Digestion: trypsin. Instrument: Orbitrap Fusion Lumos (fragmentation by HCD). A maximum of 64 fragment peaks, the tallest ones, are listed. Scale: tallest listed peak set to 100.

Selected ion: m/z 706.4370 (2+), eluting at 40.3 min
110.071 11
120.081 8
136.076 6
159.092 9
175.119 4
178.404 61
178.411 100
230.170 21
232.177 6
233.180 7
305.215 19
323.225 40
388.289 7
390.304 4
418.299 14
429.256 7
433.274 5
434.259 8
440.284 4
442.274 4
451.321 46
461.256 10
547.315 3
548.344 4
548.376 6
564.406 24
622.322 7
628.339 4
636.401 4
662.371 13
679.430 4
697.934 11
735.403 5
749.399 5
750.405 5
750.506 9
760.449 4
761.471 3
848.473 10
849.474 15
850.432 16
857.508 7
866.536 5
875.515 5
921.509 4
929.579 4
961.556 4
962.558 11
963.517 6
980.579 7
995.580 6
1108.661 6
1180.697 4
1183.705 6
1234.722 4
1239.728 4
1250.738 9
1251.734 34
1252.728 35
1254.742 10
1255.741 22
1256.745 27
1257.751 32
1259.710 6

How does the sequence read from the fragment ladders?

The precursor's neutral mass is 1410.859 Da, given m/z 706.4370 and charge 2+.

For the y series, read from the C-terminus and start from water plus a proton (19.018):
y1 451.321: +432.303 = K(+304.21)
y2 564.406: +113.085 = L/I
y4 750.506: +186.100 = a gap that fits S + V (order open)
Step from the last y ion to MH+: 661.36 = residues not identified by this step

Reading from the N-terminal end, the b series starts at a proton (1.007):
b1 418.299: +417.292 = L/I with the terminal +304.21
b3 662.371: +244.072 = a gap that fits D + E, or M(+15.99) + P (order open)
b4 749.399: +87.028 = S
b5 848.473: +99.074 = V
b6 961.556: +113.083 = L/I
Interval from the last b ion to the full peptide (MH+ less H2O): 432.30 = K(+304.21)

So far the sequence reads [TMTpro]-L(244.072 Da)SVLK[TMTpro], with masses in place of the unread parts. Read L as L or I.

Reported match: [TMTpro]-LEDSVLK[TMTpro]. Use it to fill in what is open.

Gap 244.072 -> ED (244.070)
Whole peptide: calculated 1410.858 Da, measured 1410.859.

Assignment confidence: 99%
Ions assigned: 305.215 whole tag, 390.304 a1, 418.299 b1, 433.274 y5^2, 451.321 y1, 564.406 y2, 662.371 b3, 749.399 b4, 750.506 y4, 848.473 b5, 961.556 b6
Apparently also in the isolation window: [TMTpro]-EGMIDIK[TMTpro] (2+), giving 622.322 b3, 679.430 y3, 735.403 b4, 850.432 b5, 963.517 b6, 980.579 y6